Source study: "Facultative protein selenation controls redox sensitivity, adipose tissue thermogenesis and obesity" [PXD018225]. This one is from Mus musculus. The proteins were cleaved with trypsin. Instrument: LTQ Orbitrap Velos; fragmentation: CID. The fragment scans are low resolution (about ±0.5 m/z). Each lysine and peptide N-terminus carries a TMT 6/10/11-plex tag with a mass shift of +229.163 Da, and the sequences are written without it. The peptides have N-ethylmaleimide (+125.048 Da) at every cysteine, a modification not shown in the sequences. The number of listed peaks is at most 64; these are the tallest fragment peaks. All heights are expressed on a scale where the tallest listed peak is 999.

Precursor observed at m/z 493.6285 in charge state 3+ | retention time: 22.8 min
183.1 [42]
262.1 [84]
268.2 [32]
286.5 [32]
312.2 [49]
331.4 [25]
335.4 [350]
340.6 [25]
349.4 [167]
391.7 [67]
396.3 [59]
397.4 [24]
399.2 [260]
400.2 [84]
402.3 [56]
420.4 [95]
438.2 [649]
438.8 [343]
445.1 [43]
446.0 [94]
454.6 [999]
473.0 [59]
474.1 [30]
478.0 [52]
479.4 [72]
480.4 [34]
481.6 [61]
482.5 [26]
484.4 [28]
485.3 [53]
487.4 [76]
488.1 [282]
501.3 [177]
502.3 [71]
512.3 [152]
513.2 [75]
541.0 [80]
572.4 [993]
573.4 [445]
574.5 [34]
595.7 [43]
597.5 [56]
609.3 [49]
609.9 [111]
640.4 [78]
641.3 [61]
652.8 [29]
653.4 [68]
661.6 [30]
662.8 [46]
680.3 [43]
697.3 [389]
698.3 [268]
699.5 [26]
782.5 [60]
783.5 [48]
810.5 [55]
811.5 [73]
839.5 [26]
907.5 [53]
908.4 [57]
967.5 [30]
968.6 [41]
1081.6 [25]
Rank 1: TAVAPLGQLHSR
Match confidence: near certain, 99%
Precursor mass error: +4.6 ppm
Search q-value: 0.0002
Protein: Transmembrane protein with metallophosphoesterase domain (Tmppe, D3Z286)
Species: Mus musculus
Neutral mass: 1477.864 Da
Assigned peaks: y2 262.1, b5^2 335.4, y6^2 349.4, b6^2 391.7, y3 399.2, y3 isotope 400.2, b2 402.3, b7^2 420.4, y8^2 454.6, precursor-H2O^3 488.1, b3 501.3, b3 isotope 502.3, y4 512.3, b9^2 541.0, b4 572.4, b4 isotope 573.4, b10^2 609.3, y5 640.4, b11^2 652.8, y6-NH3 680.3, y6 697.3, b6 782.5, y7 810.5, b7 839.5, y8 907.5, b8 967.5